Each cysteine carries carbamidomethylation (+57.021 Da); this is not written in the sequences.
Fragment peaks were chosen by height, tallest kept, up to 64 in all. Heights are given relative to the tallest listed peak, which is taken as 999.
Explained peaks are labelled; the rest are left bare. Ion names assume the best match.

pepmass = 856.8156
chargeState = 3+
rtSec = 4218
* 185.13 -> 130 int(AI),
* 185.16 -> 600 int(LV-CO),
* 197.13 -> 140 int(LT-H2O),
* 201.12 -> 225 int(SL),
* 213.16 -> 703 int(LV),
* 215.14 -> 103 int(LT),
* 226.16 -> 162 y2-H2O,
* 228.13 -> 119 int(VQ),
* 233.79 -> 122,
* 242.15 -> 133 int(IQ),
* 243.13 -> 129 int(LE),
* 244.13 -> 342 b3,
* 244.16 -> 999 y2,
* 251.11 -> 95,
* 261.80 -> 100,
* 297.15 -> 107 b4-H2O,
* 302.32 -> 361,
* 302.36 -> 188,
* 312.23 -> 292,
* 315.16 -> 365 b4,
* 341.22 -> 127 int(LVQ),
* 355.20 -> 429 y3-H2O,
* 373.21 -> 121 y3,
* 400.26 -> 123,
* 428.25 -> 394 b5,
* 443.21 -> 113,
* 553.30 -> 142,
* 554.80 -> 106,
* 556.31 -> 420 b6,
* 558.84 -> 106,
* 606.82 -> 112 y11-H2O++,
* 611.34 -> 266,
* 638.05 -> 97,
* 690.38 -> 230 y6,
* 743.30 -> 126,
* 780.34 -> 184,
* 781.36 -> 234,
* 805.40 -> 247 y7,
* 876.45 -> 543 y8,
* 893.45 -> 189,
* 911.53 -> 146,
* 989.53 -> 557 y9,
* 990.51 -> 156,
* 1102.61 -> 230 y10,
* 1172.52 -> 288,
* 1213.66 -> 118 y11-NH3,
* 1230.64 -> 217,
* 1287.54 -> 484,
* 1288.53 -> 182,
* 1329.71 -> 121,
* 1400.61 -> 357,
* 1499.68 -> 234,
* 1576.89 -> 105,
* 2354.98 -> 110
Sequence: SGVAIQPTASLTLVQLIADGFLEPK, probability 90%
PTMs: none
Calculated monoisotopic mass: 2567.4211 Da
Bond coverage: 11 of 24
Precursor neutral mass: 2567.425 Da
Order not shown by the fragments: S1-V3, P7-Q15, G20-L22, P24-K25

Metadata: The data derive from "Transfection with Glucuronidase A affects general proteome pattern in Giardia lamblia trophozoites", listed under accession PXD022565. The origin of the sample is Giardia duodenalis assemblage B. Trophozoite pellets lysed in 8 M urea, reduced, alkylated, acetone precipitated, trypsin digested; 500 ng injected in triplicate on EASY-nLC 1000 C18 60 min gradient, Q Exactive HF, top-15 data-dependent acquisition. The sample: strain: WBC6; material: trophozoites; genotype: wild type (untransfected); medium: modified TYI-S-33. For digestion, trypsin was used. For these measurements the instrument was Q Exactive HF and fragmentation was done by HCD.